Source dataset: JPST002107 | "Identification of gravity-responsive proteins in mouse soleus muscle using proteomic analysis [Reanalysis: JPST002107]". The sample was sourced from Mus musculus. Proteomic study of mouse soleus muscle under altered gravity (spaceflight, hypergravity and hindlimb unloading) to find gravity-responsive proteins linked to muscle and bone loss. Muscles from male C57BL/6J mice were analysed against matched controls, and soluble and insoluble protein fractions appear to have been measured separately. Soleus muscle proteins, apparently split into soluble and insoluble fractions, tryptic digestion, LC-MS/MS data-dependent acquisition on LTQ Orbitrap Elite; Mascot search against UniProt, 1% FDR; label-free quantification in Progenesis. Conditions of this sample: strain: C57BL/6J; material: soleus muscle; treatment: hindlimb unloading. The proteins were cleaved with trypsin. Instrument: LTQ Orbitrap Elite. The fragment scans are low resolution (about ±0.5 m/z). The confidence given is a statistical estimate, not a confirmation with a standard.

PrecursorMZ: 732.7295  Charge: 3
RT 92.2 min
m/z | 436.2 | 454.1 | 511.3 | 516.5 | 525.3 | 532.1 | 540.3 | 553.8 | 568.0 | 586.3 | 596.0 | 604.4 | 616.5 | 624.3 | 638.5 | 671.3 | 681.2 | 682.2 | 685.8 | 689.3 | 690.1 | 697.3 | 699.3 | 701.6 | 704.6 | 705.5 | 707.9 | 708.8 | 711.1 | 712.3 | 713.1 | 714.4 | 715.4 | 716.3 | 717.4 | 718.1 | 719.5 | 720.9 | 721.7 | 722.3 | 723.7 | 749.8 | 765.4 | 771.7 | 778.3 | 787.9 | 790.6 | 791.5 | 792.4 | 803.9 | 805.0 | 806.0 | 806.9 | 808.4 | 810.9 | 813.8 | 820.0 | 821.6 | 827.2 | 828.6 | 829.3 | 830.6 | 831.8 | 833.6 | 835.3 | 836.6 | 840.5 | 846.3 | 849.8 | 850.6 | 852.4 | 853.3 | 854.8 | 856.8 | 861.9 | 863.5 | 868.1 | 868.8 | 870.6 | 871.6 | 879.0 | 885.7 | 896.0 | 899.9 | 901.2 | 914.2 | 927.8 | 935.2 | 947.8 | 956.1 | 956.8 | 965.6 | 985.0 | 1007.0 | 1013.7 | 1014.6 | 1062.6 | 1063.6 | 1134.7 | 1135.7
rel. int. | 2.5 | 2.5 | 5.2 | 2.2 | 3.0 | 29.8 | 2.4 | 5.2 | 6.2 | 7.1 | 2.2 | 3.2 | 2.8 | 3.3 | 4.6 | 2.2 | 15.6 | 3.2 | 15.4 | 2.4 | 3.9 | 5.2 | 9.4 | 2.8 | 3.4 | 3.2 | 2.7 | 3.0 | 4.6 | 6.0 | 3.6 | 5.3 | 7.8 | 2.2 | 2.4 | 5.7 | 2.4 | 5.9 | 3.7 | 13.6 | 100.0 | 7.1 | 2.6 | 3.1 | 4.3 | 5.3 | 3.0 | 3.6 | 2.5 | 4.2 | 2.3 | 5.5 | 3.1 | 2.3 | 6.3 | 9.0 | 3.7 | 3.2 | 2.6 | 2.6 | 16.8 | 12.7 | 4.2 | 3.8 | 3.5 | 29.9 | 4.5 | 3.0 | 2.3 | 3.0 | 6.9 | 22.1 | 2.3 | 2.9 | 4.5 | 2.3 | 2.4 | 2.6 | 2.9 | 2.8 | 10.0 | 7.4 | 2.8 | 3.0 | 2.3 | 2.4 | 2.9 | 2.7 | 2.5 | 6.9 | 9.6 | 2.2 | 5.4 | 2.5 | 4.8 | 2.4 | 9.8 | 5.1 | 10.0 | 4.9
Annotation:
mz,ion
525.3,y4
532.1,y9 2+
586.3,b5
624.3,y5
685.8,y12 2+
699.3,b6
836.6,b15 2+
852.4,y7
965.6,y8
1062.6,y9
1063.6,y9 isotope
1134.7,b10
1135.7,b10 isotope
Proposed peptide: [Carbamidomethyl]-LDGNEIKPPIPIDLVAC[Carbamidomethyl]FK
Estimated probability: 0.80
Competing matches: LD[Carbamidomethyl]GNEIKPPIPIDLVAC[Carbamidomethyl]FK 0.05; none of these 0.15
Same sequence; the site is what is uncertain.
Taxon: Mus musculus | Precursor neutral mass: 2195.167 Da